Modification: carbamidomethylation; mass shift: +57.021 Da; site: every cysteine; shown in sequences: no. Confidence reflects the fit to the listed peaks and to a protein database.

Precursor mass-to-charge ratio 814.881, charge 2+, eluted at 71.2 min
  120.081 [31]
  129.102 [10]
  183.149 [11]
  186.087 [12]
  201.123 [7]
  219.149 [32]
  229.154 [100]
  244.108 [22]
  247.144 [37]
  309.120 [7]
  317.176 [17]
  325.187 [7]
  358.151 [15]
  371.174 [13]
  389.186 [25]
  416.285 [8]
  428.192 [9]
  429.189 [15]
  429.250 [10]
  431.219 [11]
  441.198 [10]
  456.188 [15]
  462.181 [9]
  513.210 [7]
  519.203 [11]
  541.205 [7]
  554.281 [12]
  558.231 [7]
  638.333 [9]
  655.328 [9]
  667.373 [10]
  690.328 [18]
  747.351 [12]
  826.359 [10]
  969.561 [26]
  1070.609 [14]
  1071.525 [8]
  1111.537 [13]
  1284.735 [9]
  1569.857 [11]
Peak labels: y2 +PL 229.154; y3 +C 389.186; y6 +PGF 690.328; y7 +G 747.351; y10 +PIN 1071.525; b2 +GW 244.108; b3 +N 358.151; b4 +A 429.189; b5 +E 558.231; y3-H2O 371.174; b5-NH3 541.205; internal NA 186.087; internal PIN 325.187; internal PGFC 462.181; F immonium 120.081
Peptide: GWNAEPINGPGFCPL
Match probability: 99%
Formula: C74H105N19O21S
Calculated monoisotopic mass: 1627.7453 Da
Explained intensity: 48%
Cleavages seen: 8 of 14
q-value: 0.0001
Species: Schistosoma mansoni
Neutral mass: 1627.747 Da
Likely also present: FVVTITPDEVIIVGK, 2+, precursor 815.48. Ions: b2 247.144; y4 416.285; y9 969.561; y10 1070.609; y12 1284.735

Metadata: The sample derives from Schistosoma mansoni. The digesting enzyme was trypsin.